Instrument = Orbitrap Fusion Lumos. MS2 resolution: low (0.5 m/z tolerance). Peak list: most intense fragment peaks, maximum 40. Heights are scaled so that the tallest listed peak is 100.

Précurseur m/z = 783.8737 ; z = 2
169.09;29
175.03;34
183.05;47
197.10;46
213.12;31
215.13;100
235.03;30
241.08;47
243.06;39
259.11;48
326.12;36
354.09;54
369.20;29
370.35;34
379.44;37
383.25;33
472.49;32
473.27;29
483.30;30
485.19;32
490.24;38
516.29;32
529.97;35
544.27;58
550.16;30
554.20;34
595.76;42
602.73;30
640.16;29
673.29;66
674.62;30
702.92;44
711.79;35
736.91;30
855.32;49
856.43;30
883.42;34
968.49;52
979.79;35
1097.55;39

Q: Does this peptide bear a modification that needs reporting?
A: Yes, it carries phosphorylation on S6.

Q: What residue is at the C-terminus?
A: Arginine [R].

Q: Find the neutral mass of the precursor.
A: 1565.733 Da. Working: subtract the proton mass 1.00728 from the m/z, then multiply by 2.

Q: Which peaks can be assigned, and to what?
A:
215.13	a(2)
673.29	y(6)
544.27	y(5)
354.09	b(3)-H2O
968.49	y(9)-H3PO4
855.32	y(8)-H3PO4
1097.55	y(10)-H3PO4
243.06	b(2)
175.03	y(1)
856.43	y(8)-H3PO4 M+1

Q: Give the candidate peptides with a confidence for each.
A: ELEELS[Phospho]LEAQGIR - 0.99

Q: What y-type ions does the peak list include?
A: y1, y5 and y6.

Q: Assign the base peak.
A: Peak m/z 215.13 -> a(2): the first 2 residues (EL), charge 1+, minus CO.

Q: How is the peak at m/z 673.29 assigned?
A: The m/z 673.29 peak is y(6), meaning the last 6 residues (EAQGIR), charge 1+.

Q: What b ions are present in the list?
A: b2.